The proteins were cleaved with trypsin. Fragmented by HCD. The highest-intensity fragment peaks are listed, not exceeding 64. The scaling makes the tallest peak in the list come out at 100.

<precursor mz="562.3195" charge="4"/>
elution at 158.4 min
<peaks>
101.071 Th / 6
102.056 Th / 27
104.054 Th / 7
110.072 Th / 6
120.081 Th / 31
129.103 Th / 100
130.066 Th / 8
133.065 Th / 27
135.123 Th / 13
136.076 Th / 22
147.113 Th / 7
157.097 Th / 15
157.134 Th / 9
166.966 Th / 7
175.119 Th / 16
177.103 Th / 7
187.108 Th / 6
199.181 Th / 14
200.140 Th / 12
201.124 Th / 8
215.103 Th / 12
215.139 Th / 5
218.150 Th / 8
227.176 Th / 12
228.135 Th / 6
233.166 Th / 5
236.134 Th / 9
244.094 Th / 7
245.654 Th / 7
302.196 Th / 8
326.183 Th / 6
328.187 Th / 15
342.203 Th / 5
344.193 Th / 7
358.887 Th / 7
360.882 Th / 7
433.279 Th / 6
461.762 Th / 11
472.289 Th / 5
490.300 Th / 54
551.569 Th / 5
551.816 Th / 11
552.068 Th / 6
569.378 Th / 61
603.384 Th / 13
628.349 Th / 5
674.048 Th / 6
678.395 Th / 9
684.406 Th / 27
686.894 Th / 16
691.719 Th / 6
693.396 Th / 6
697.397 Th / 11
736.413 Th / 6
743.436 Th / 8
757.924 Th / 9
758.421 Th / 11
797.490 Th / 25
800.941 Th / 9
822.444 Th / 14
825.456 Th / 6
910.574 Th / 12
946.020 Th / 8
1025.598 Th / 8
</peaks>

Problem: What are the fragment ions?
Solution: 147.113: y1 +K, 218.150: y2 +A, 433.279: y4 +SK, 490.300: y5 +G, 245.654: y5(2+), 603.384: y6 +L, 302.196: y6(2+), 686.894: y12(2+), 743.436: y13(2+) +L, 946.020: y16(2+) +YNQ, 697.397: y18(3+) +AK, 157.097: b1 +(+43.01)-L, 228.135: b2 +A, 693.396: b11(2+), 757.924: b12(2+) +E, 822.444: b13(2+) +E, 201.124: y2-NH3, 472.289: y5-H2O, 129.103: a1, 200.140: a2, 199.181: internal LL-CO, 227.176: internal LL, 344.193: internal GSKA, 101.071: imm. Q, 102.056: imm. E, 136.076: imm. Y, 758.421: b12(2+) 13C

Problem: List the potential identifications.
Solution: (+43.01)-LAKYNQLLRIEEELGSKAK
Probability correct: 99%
Alternatives: -

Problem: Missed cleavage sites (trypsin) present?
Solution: Cleavage did not occur after K3, R9 and K17; the total is 3.

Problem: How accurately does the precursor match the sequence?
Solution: m/z (calc) = 562.3180; error = +2.6 ppm.

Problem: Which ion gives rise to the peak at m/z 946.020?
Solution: m/z: 946.020 | Ion: y16(2+) | Description: the last 16 residues (YNQLLRIEEELGSKAK), charge 2+